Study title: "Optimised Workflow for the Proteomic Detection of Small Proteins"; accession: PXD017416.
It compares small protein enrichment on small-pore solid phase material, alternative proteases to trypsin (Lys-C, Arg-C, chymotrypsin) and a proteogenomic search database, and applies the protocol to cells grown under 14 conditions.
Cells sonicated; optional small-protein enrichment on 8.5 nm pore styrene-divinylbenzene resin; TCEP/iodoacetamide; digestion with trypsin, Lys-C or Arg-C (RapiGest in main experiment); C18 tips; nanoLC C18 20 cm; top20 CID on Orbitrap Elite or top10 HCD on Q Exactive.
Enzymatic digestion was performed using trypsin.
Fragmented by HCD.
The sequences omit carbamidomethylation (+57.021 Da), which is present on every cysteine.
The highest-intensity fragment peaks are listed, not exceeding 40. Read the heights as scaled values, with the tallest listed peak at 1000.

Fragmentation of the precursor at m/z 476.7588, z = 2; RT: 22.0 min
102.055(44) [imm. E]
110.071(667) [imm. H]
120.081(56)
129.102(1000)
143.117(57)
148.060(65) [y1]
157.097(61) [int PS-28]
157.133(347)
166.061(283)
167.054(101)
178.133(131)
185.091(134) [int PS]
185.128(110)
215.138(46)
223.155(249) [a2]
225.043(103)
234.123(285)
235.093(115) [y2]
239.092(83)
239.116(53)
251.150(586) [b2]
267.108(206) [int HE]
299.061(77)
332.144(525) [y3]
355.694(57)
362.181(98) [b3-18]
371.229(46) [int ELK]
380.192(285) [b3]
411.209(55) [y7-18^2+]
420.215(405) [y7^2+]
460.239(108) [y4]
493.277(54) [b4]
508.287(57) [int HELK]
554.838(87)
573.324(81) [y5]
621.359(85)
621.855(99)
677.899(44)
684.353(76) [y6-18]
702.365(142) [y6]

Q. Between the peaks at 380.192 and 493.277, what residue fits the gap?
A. With a residue mass of 113.084, leucine or isoleucine (L/I) matches the gap of 113.085.

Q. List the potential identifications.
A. LHELKPSE (confidence 0.99)

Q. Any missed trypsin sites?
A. There are none.

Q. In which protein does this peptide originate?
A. Large ribosomal subunit protein uL15 (rplO, P19946), residues 3 to 10.

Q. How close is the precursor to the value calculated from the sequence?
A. The computed m/z is 476.7585; the error is therefore +0.5 ppm.

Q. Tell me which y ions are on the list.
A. y1, y2, y3, y4, y5, y6 and y7.